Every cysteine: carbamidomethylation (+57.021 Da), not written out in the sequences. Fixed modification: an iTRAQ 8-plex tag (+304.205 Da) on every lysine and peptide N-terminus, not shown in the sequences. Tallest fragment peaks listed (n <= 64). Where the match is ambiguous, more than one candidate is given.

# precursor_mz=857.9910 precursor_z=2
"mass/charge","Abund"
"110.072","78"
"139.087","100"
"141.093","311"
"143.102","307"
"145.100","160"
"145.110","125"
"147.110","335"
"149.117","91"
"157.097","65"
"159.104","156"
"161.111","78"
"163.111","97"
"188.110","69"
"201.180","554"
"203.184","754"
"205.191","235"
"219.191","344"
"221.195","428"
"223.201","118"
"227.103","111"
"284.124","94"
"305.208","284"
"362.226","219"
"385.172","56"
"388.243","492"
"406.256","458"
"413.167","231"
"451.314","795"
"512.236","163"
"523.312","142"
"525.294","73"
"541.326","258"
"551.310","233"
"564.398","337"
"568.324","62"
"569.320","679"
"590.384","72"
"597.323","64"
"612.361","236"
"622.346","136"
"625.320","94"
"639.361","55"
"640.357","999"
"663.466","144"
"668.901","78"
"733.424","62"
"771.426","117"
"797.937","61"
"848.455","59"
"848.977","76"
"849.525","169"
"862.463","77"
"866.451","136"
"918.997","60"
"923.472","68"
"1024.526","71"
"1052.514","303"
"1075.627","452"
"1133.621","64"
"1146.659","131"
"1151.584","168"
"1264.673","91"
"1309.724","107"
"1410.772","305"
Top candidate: TYAPEGEVLK
Confidence: 0.99
Formula: C64[13C]14H127N17[15N]2O23
Theoretical neutral mass: 1713.9763 Da
Error: -5.1 ppm
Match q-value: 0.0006
Observed mass: 1713.967 Da
Termini: one end was not made by the enzyme
Residues the ladder does not order: P4-E5
Assignments: 451.314 -> y1; 564.398 -> y2; 663.466 -> y3; 849.525 -> y5; 1075.627 -> y7; 1146.659 -> y8; 1309.724 -> y9; 406.256 -> b1; 569.320 -> b2; 640.357 -> b3; 866.451 -> b5; 923.472 -> b6; 1052.514 -> b7; 1151.584 -> b8; 1264.673 -> b9; 551.310 -> b2-H2O; 622.346 -> b3-H2O; 541.326 -> a2; 612.361 -> a3; 848.977 -> precursor-H2O(2+); 227.103 -> int. PE; 284.124 -> int. PEG; 413.167 -> int. PEGE; 512.236 -> int. PEGEV; 625.320 -> int. PEGEVL

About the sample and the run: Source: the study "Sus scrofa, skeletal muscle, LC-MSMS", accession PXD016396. organism=Sus scrofa domesticus. Sample details: run type: fraction series; strain: Duroc x Landrace x Large White crossbred; material: longissimus dorsi skeletal muscle; multiplexed diets: control (1.31% lysine), lysine deficiency (0.83% lysine), lysine rescue, pooled reference; fraction: 8. The digestion used trypsin. For these measurements the instrument was Orbitrap Fusion and fragmentation was done by HCD.